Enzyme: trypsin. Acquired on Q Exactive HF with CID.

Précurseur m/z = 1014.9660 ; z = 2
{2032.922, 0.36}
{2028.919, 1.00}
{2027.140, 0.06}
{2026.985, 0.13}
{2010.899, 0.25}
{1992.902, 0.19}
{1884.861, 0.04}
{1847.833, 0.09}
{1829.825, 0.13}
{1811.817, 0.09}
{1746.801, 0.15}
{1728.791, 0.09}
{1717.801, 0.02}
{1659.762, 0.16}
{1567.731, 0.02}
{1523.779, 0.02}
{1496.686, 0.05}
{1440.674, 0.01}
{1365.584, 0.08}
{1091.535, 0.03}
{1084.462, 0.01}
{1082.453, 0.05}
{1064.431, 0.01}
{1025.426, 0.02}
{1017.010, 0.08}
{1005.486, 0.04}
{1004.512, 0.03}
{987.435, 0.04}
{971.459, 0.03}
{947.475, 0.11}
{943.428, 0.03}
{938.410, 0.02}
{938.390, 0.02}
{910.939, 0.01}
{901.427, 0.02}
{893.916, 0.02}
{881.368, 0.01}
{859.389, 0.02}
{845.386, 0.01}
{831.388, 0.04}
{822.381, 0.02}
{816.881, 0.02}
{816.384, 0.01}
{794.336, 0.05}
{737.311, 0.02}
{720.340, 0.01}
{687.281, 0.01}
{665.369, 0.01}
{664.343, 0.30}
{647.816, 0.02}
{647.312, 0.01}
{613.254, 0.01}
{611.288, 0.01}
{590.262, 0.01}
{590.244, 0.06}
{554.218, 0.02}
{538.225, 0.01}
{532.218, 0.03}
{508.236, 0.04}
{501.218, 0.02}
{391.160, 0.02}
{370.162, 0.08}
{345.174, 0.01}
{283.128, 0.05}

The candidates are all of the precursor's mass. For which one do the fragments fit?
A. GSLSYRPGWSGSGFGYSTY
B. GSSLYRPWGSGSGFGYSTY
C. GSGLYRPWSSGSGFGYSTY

The peptide is GSSLYRPWGSGSGFGYSTY (B). b and y ions that find a matching peak: 20 for A, 22 for B and 16 for C.

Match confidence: 99%
What each peak is:
mz,ion
2028.919,precursor+
664.343,b6+
1659.762,b16+
1746.801,b17+
1829.825,b18-H2O+
947.475,b8+
1847.833,b18+
1728.791,b17-H2O+
1365.584,y13+
370.162,y3+
590.244,y5+
794.336,y7+
283.128,y2+
1496.686,b15+
1082.453,y11+
508.236,b5+
1884.861,y17+
1091.535,b10+
1004.512,b9+
737.311,y6+
938.390,y9+
1025.426,y10+
720.340,b14++
881.368,y8+
345.174,b4+
647.312,b6-NH3+
1064.431,y11-H2O+